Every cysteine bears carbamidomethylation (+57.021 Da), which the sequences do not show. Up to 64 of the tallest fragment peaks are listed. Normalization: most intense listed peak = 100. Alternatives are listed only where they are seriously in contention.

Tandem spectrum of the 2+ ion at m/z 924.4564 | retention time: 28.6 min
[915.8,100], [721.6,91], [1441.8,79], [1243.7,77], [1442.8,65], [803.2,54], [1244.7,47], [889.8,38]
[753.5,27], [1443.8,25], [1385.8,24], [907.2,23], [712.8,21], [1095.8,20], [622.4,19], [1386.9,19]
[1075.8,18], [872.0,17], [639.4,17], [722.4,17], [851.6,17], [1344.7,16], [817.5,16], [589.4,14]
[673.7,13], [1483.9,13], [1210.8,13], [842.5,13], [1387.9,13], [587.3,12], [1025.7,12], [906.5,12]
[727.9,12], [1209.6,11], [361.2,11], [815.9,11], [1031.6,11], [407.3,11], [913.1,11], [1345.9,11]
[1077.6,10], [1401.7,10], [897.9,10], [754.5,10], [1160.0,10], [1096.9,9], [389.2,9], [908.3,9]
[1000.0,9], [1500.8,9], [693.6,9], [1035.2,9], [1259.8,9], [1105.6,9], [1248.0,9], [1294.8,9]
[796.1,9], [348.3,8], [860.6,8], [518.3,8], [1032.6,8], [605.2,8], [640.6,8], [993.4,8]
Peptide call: VGSYPTPDVDDIAAVNSK - very strong
Chemical formula: C80H126N20O30
Theoretical neutral mass: 1846.8949 Da
Protein's organism: Eubacterium limosum
Measured neutral mass: 1846.898 Da
Order not shown by the fragments: V1-S3, P7-I12, N16-K18
Assigned peaks: y3 348.3, b4-H2O 389.2, b4 407.3, y5 518.3, b6-H2O 587.3, y6 589.4, b6 605.2, y12^2 622.4, y14^2 721.6, y15^2 803.2, b8 or y8 817.5, p-H2O^2 915.8, y10 or b10 1031.6, y12 1243.7, y12 iso1 1244.7, b12 1259.8, y13 1344.7, y13 iso1 1345.9, b14 1401.7, y14 1441.8, y14 iso1 1442.8, b15 1500.8

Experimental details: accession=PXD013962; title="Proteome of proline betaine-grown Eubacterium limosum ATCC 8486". The sample is from Eubacterium limosum. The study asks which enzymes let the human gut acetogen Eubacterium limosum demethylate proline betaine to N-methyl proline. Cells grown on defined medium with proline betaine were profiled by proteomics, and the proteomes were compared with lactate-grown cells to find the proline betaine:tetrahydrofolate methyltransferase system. Enzyme: trypsin. Instrument | Orbitrap Fusion. Fragment masses are of low resolution, good to about 0.5 m/z.